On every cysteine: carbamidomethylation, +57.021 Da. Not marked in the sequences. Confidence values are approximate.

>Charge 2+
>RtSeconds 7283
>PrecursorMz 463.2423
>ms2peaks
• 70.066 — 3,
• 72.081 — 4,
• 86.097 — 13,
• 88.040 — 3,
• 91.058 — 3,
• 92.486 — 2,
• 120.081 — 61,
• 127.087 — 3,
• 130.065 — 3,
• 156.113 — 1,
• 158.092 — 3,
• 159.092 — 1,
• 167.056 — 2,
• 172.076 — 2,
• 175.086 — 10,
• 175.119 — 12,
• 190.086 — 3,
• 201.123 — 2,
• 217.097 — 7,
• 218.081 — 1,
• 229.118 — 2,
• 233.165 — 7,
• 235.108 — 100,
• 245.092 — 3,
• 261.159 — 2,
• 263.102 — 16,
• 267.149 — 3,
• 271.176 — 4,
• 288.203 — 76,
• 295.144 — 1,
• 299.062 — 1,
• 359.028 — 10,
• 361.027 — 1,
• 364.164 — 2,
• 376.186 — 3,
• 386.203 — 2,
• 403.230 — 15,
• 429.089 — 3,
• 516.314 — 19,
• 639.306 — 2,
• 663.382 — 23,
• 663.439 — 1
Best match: DFFIDLR
Conf.: confident, 99%
Molecular formula: C44H64N10O12 | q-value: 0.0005 | Residues whose order the peaks leave open: D1-F2
Annotated peaks:
- y1+, 175.119
- y2+, 288.203
- y3+, 403.230
- y4+, 516.314
- y5+, 663.382
- b2+, 263.102
- y1-NH3+, 158.092
- y2-NH3+, 271.176
- y3-NH3+, 386.203
- b2-H2O+, 245.092
- a1+, 88.040
- a2+, 235.108
- int ID-CO, 201.123
- int ID, 229.118
- int FI-CO, 233.165
- int FI, 261.159
- int FF-CO, 267.149
- int FF, 295.144
- int FID, 376.186
- immonium L/I, 86.097
- immonium F, 120.081

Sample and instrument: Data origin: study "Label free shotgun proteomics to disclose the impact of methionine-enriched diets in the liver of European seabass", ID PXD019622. The analysed material came from Dicentrarchus labrax. Recorded for this sample: material: liver; time: 85 days of feeding. The protease here was trypsin. The instrument used was Q Exactive.